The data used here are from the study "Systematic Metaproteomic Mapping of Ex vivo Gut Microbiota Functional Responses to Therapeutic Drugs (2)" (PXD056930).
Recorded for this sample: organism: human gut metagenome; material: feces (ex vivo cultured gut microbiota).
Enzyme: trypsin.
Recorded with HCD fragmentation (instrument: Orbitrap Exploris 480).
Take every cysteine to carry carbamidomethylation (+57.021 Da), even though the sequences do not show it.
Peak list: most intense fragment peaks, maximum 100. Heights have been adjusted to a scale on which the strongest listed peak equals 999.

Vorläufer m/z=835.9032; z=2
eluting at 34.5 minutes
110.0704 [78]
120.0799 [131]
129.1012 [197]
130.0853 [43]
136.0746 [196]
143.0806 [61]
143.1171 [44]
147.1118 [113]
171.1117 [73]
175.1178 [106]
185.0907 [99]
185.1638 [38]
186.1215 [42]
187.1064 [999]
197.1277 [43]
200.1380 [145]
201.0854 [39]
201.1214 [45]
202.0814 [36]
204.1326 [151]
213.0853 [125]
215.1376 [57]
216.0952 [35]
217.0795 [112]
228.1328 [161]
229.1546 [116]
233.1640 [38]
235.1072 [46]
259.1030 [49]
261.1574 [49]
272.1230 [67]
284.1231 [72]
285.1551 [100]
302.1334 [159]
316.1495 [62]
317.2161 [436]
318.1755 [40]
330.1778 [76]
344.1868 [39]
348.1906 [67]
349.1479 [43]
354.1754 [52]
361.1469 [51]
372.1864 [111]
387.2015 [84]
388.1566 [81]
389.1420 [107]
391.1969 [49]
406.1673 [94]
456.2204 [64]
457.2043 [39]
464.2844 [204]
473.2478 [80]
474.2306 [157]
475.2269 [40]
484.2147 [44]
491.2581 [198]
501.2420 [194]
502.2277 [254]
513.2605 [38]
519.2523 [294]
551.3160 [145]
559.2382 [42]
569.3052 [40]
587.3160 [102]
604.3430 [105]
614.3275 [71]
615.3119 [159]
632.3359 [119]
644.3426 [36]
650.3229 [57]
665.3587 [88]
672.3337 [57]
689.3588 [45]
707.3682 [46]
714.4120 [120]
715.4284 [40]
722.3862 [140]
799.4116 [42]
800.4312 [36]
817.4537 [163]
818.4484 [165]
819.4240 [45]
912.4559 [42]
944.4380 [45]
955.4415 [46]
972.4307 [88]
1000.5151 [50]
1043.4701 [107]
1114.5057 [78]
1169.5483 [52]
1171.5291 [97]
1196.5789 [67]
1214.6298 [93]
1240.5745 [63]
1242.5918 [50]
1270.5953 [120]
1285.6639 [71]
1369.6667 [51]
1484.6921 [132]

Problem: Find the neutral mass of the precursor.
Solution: 1669.792 Da, where the mass equals 2 times (m/z − 1.00728).

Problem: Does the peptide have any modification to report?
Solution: Modifications to report: none.

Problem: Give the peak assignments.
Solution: 187.11: y2 +PA | 302.13: y3 +D | 217.08: b2 +TD | 316.15: b3 +V | 972.43: b8 | 1043.47: b9 +A | 1114.51: b10 +A | 1171.53: b11 +G | 1270.60: b12 +V | 1369.67: b13 +V | 1484.69: b14 +D | 284.12: y3-18 | 944.44: a8 | 228.13: AGV internal | 110.07: imm. H | 136.07: imm. Y

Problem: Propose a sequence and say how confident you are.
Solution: TDVYENLHAAGVVDPA
Confidence: 99%

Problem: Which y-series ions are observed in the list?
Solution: y2 and y3.